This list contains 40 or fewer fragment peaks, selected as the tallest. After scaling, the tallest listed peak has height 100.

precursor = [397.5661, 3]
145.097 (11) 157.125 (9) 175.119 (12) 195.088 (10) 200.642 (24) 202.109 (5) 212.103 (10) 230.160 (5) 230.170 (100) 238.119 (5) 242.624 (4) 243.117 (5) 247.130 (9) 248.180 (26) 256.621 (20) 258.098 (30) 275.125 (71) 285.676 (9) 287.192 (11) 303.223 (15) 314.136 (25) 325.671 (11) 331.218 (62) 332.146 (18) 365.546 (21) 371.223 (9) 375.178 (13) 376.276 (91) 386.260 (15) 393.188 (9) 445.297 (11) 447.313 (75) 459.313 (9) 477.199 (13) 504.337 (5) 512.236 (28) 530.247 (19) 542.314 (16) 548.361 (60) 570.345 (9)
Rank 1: HHGPTITAK(+229.16), confident
Elemental formula: C50[13C]4H88N15[15N]O14
Theoretical neutral mass: 1189.6770 Da
Matched intensity: 59%
Cleavages seen: 6 of 8
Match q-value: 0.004
Protein: Protein AMBP (AMBP, P02760)
Marked peaks:
ion	m/z
tag ion	230.170
y1	376.276
y2	447.313
b2	275.125
y3	548.361
b5-18	512.236
b3-18	314.136
b5-18^2+	256.621
b5	530.247
b3	332.146
internal HG	195.088
a2	247.130
internal HGPT	393.188

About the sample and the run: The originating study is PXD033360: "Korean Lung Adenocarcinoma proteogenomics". The sample was obtained from Homo sapiens. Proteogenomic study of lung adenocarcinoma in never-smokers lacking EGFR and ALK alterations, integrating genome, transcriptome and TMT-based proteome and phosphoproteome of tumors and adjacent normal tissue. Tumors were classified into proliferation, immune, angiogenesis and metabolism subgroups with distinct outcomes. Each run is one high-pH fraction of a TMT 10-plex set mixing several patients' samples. Recorded for this sample: material: lung tissue; clinical group: never-smoker lung adenocarcinoma without EGFR or ALK alteration; extract: tryptic peptides, high-pH reversed-phase fraction, global proteome; fraction: 4. Proteolysis: trypsin. The instrument was Q Exactive, and the fragmentation method was HCD.